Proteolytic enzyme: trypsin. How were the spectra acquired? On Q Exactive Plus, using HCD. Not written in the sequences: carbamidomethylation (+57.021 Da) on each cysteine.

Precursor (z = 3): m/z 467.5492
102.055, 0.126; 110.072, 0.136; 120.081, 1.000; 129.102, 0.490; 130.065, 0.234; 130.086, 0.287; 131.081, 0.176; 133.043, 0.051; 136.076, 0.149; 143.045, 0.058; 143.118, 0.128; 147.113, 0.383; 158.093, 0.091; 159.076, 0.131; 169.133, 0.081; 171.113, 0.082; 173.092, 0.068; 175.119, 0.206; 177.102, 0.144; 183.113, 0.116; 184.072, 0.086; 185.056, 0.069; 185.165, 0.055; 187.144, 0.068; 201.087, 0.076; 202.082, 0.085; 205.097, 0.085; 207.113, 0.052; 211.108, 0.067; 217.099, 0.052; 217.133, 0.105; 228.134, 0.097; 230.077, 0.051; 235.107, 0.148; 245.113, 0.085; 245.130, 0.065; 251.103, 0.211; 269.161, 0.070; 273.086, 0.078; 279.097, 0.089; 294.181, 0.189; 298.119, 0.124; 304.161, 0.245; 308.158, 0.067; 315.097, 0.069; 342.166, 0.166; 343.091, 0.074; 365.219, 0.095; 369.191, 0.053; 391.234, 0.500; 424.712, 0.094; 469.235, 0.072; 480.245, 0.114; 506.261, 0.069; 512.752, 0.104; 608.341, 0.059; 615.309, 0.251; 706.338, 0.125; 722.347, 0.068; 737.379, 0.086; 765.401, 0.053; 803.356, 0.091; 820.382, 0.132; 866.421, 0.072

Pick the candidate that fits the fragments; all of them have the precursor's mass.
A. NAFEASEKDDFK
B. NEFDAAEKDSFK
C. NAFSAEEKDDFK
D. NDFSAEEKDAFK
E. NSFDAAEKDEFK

It is D, NDFSAEEKDAFK. Matched b and y ions stand at 2 for A, 2 for B, 2 for C, 12 for D and 5 for E.

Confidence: confident, 99%
Fragment annotation:
imm(F): 120.08
y1-H2O: 129.10
y1: 147.11
y1-NH3: 130.09
y2: 294.18
imm(E): 102.06
y3++: 183.11
y4: 480.25
y9++: 512.75
y3: 365.22
y7-H2O++: 424.71
y6: 737.38
a2: 202.08
y8++: 469.24
y7: 866.42
y5: 608.34
y6++: 369.19
b2: 230.08